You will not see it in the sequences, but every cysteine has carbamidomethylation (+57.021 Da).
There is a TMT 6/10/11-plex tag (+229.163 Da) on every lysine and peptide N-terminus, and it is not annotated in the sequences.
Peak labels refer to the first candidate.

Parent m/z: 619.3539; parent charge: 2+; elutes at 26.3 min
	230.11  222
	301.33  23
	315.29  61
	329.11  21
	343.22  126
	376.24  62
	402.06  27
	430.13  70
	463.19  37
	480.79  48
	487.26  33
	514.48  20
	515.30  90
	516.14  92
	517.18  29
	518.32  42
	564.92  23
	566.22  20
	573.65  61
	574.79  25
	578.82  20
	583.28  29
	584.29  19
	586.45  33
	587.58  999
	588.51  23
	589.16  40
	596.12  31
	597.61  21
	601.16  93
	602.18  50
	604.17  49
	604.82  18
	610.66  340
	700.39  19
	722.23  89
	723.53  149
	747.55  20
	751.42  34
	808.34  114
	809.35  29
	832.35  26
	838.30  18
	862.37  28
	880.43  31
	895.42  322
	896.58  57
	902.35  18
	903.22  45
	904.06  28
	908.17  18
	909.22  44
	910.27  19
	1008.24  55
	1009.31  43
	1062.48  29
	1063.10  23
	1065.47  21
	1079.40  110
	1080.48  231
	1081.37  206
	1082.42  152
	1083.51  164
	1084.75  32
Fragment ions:
m/z 376.24: y1
m/z 463.19: y2
m/z 751.42: y4
m/z 808.34: y5
m/z 895.42: y6
m/z 343.22: b1
m/z 430.13: b2
m/z 487.26: b3
m/z 862.37: b6
m/z 315.29: a1
m/z 610.66: p-H2O^2
m/z 809.35: y5+i
m/z 896.58: y6+i
Top hit: LSGQCSK - fairly high
Modified residues: only the fixed ones
Bond coverage: 5 of 6
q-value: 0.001
Observed mass: 1236.693 Da
Residues whose order the peaks leave open: Q4-C5

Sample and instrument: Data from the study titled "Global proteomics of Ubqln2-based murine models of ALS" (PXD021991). The study covers Homo sapiens and Mus musculus. Sample details: material: hippocampus; tmt channels: Ubqln2 knockout and wild type littermates mixed; method: TMT10-plex SPS-MS3, Orbitrap Fusion; fraction: 11. Proteins were cut into peptides with trypsin. MS2 fragmentation method: CID. Expect fragment mass errors of up to 0.5 m/z.